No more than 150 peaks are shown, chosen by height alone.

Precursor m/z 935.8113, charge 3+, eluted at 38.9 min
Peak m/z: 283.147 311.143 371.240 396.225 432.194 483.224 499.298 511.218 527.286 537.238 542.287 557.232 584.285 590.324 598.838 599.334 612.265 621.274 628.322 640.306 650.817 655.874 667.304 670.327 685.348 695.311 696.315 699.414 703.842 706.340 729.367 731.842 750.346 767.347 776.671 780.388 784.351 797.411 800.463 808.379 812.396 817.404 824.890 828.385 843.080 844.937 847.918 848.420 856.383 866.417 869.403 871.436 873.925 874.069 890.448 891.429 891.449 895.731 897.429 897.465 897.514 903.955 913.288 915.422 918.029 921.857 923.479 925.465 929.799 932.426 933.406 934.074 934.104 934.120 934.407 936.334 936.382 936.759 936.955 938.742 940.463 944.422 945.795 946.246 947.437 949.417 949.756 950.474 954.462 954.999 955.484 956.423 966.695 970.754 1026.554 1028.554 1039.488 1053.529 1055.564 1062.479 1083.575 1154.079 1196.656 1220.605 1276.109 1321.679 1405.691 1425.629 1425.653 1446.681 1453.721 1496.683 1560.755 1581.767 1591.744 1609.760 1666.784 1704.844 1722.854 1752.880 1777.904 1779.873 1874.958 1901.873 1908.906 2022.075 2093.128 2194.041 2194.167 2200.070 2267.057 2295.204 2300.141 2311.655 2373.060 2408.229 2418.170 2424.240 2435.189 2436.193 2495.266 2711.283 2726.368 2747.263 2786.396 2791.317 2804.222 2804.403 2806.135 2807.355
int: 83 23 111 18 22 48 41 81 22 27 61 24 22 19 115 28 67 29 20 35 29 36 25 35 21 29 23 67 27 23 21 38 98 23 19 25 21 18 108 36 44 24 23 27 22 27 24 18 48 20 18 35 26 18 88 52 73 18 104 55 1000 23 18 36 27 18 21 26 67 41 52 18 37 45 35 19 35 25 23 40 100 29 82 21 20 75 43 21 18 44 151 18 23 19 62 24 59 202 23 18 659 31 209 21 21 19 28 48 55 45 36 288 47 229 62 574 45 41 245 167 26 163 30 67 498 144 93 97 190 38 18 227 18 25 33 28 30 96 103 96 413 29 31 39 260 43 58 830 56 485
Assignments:
371.240,y(3)
499.298,y(4)
699.414,y(6)
800.463,y(7)
897.514,y(8)
1026.554,y(9)
1083.575,y(10)
542.287,y(10)++
1196.656,y(11)
598.838,y(11)++
1752.880,y(16)
954.999,y(17)++
2022.075,y(18)
2093.128,y(19)
2194.167,y(20)
2295.204,y(21)
2424.240,y(22)
2495.266,y(23)
1321.679,y(24)++
311.143,b(2)
511.218,b(4)
612.265,b(5)
784.351,b(7)
897.429,b(8)
1053.529,b(9)
1425.653,b(12)
1496.683,b(13)
1609.760,b(14)
1722.854,b(15)
1779.873,b(16)
890.448,b(16)++
1908.906,b(17)
2194.041,b(20)
1154.079,b(21)++
2435.189,b(22)
590.324,y(11)-NH3++
695.311,b(6)-H2O
1591.744,b(14)-H2O
1704.844,b(15)-H2O
2418.170,b(22)-NH3
283.147,a(2)
483.224,a(4)
1581.767,a(14)
929.799,precursor-H2O+++
599.334,y(11)++ isotope
696.315,b(6)-H2O isotope
2436.193,b(22) isotope
Candidates, best first:
#1 YFAETTALRPDC(cam)AIIGEPTSLQPVR | 0.99
Error: -1.7 ppm
Intensity explained: 59%
Cleavages seen: 20 of 24
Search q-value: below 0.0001
Protein match: Acetylornithine deacetylase (argE, Q8X742)
Location: 153-177

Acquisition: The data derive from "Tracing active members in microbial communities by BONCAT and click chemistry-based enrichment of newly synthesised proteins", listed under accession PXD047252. Species in the dataset: Saccharomyces cerevisiae and Escherichia coli str. K-12 substr. W3110. Experimental condition: extract: newly synthesised protein eluate (amino acid-blocked streptavidin beads). Proteins were cut into peptides with trypsin. Measured on Bruker Daltonics timsTOF series.